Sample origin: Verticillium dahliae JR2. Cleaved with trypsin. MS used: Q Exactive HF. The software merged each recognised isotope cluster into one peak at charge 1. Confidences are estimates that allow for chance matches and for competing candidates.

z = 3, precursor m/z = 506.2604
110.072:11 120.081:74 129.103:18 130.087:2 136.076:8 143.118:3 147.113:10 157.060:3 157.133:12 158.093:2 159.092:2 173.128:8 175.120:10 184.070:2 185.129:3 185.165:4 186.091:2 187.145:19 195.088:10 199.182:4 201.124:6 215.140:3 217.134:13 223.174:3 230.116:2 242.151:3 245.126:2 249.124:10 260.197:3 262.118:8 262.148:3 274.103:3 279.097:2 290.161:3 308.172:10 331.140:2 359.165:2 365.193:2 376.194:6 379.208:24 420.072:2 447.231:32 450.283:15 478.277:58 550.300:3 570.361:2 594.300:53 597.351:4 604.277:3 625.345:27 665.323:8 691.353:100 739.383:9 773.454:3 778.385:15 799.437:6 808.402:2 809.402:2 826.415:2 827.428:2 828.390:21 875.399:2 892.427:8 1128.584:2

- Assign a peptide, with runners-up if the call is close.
  HGIAVFNSPFANSR
Estimated confidence: near certain

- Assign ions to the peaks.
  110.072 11 Imm-H
120.081 74 Imm-F
129.103 18 unknown
130.087 2 unknown
136.076 8 unknown
143.118 3 unknown
147.113 10 unknown
157.060 3 unknown
157.133 12 internal IA-CO
158.093 2 y1-NH3
159.092 2 unknown
173.128 8 unknown
175.120 10 y1
184.070 2 unknown
185.129 3 internal IA
185.165 4 unknown
186.091 2 unknown
187.145 19 unknown
195.088 10 b2
199.182 4 unknown
201.124 6 unknown
215.140 3 unknown
217.134 13 unknown
223.174 3 unknown
230.116 2 unknown
242.151 3 internal GIA
245.126 2 y2-NH3
249.124 10 unknown
260.197 3 unknown
262.118 8 internal FN
262.148 3 y2
274.103 3 unknown
279.097 2 unknown
290.161 3 b3-H2O
308.172 10 b3
331.140 2 unknown
359.165 2 y3-NH3
365.193 2 unknown
376.194 6 y3
379.208 24 b4
420.072 2 unknown
447.231 32 y4
450.283 15 a5
478.277 58 b5
550.300 3 unknown
570.361 2 unknown
594.300 53 y5
597.351 4 a6
604.277 3 unknown
625.345 27 b6
665.323 8 unknown
691.353 100 y6
739.383 9 b7
773.454 3 unknown
778.385 15 y7
799.437 6 unknown
808.402 2 b8-H2O
809.402 2 b8-NH3
826.415 2 b8
827.428 2 unknown
828.390 21 unknown
875.399 2 y8-NH3
892.427 8 y8
1128.584 2 unknown

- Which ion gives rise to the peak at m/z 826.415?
  Assignment for m/z 826.415: b8, i.e. the first 8 residues (HGIAVFNS), charge 1+.